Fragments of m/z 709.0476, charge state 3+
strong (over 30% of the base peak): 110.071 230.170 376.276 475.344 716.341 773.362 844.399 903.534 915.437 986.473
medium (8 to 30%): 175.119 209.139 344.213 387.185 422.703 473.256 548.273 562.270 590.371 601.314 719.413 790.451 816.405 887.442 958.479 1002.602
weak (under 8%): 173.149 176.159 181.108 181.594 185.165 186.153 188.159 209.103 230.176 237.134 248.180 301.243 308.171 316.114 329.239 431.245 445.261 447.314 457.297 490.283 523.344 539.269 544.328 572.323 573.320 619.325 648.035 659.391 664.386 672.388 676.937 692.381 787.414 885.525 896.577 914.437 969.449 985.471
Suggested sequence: (tmt)-NEQN(deam)GAAAHVIAEDVK(tmt)
P(correct): 0.99
Alternative assignments: none
Modified residues: a TMT 6/10/11-plex tag on the N-terminus, deamidation on N4 and a TMT 6/10/11-plex tag on K16; Calculated mass: 2124.1217 Da; Mass error: -0.3 ppm; Backbone bonds with an ion: 15 of 15; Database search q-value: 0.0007; Observed mass: 2124.121 Da
Identified fragments:
110.07 immonium H
181.11 int(AH-CO)
209.10 int(AH)
209.14 int(HV-CO)
230.17 cleaved tag
237.13 int(HV)
308.17 int(AHV)
316.11 int(AED)
344.21 b1
376.28 y1
445.26 a2
473.26 b2
475.34 y2
562.27 b9^2+
573.32 a3
590.37 y3
601.31 b3
716.34 b4
719.41 y4
773.36 b5
790.45 y5
816.41 a6
844.40 b6
885.53 y6-H2O
887.44 a7
903.53 y6
915.44 b7
958.48 a8
969.45 b8-NH3
986.47 b8
1002.60 y7

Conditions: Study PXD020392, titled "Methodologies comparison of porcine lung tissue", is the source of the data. Sample: Sus scrofa domesticus. Sample conditions: material: lung tissue; tmt mix: control and hydrogen sulfide inhalation lung samples; fraction: fraction 4. The proteins underwent trypsin digestion. Which instrument and fragmentation? Orbitrap Fusion Lumos and HCD.